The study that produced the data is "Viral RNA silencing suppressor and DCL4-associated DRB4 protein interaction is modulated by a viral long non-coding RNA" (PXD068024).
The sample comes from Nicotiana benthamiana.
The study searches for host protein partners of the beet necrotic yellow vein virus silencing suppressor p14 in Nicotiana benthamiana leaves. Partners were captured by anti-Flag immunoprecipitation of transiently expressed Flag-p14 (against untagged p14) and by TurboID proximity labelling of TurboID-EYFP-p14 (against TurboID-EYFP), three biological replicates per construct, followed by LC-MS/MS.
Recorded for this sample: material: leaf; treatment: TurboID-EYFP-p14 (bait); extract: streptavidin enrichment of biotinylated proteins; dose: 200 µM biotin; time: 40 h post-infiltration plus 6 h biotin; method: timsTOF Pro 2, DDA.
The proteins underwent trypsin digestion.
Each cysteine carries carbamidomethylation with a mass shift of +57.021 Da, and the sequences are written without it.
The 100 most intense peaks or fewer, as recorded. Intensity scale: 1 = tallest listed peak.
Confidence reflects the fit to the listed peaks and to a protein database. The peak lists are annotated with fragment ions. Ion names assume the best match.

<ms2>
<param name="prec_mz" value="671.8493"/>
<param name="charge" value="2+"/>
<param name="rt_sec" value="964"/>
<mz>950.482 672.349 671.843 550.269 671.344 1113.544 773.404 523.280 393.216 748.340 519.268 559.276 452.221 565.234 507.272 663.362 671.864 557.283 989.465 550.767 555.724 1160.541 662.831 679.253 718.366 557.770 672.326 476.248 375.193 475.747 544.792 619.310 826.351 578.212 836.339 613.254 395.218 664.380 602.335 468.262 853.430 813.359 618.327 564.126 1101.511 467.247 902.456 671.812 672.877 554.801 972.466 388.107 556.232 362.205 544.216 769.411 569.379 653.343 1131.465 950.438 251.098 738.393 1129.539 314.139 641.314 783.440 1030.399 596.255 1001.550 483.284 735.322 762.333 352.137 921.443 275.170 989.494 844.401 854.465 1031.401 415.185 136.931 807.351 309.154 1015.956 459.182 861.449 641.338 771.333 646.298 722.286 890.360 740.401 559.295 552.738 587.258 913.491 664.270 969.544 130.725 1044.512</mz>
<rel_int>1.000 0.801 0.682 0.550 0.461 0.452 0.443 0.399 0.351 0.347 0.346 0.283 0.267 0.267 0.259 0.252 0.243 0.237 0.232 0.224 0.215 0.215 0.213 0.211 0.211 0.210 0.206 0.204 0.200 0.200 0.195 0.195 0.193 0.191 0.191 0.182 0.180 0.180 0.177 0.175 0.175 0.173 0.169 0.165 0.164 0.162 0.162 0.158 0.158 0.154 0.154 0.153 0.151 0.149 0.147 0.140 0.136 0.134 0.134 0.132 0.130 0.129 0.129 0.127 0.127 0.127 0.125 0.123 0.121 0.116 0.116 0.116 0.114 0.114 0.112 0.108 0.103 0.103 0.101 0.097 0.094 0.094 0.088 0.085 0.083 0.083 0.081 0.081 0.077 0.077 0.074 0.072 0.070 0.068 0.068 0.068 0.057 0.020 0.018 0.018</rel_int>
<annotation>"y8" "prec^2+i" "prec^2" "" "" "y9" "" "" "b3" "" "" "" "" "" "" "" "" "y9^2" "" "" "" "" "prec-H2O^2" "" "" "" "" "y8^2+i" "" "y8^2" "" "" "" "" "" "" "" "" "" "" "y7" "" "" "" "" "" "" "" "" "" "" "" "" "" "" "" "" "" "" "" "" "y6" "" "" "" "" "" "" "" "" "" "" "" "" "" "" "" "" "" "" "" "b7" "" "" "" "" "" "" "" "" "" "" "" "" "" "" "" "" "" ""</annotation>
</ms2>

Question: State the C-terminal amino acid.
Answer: Lysine, K.

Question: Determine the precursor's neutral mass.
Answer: First m/z − 1.00728, then × 2: 1341.684 Da.

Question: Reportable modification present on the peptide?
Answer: No, none to report.

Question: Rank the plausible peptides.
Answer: TKYPDSDIYLK
Reliability: high
Lower-ranked matches: -